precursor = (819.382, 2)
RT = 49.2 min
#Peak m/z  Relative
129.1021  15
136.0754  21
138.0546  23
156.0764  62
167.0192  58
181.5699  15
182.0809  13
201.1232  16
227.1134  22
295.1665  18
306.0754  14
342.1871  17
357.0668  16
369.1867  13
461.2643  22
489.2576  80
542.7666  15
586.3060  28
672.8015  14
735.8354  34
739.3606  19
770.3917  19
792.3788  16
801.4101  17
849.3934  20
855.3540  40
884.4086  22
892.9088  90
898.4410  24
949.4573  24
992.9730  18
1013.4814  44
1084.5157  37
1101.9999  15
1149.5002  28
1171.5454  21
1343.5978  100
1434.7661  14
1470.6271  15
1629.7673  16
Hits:
  ARNFPPSQDASGDLY (very strong)
Formula: C71H104N20O25 | Matched intensity: 44% | Bond coverage: 10 of 14 | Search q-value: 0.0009 | Measured neutral mass: 1636.749 Da | Termini: one end was not made by the enzyme | Residues the ladder does not order: A1-N3, P6-S7, G12-D13
Interpreted peaks: 1343.5978 [b13], 489.2576 [b4], 1013.4814 [b9], 1084.5157 [b10], 1149.5002 [y11], 586.3060 [b5], 898.4410 [b8], 461.2643 [a4], 136.0754 [imm Y], 1171.5454 [b11], 770.3917 [b7], 295.1665 [y2], 342.1871 [b3], 542.7666 [b10++], 182.0809 [y1]

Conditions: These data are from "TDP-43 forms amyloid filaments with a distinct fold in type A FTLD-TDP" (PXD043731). Derived from Homo sapiens. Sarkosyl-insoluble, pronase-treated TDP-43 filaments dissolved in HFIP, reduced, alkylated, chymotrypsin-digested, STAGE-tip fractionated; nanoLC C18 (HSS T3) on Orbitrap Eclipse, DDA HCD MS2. The peptides result from digestion with chymotrypsin. The mass spectrometer used was Orbitrap Eclipse, with HCD as the fragmentation method.